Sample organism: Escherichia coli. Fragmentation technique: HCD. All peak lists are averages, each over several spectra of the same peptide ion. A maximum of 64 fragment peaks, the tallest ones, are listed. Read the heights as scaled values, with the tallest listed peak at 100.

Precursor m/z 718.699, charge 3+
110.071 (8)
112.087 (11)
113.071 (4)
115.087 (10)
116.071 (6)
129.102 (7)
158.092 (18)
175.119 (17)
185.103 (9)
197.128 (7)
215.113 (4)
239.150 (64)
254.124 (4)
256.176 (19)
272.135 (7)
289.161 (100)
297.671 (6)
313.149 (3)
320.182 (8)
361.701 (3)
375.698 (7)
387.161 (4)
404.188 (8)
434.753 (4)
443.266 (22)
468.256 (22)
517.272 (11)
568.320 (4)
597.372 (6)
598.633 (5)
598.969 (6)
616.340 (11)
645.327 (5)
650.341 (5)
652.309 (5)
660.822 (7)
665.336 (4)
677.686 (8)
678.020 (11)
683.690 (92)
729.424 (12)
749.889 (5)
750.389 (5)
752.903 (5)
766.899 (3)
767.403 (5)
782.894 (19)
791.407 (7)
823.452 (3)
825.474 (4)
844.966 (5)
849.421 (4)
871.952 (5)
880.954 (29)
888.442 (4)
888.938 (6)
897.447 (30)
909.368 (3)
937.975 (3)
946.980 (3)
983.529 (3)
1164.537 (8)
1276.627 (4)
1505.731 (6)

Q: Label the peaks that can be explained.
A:
175.12,y1
289.16,y3
404.19,y4
517.27,y5
616.34,y6
729.42,y7
443.27,y8++
650.34,y12++
749.89,y14++
256.18,b2
468.26,b4
158.09,y1-NH3
215.11,y2-NH3
272.14,y3-NH3
387.16,y4-NH3
434.75,y8-NH3++
983.53,y9-NH3
239.15,b2-NH3
112.09,immonium R-NH3
750.39,y14++ isotope

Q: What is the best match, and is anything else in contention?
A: VRPDM(+57.02)AQNNADRLVIDGGR
Probability: 98%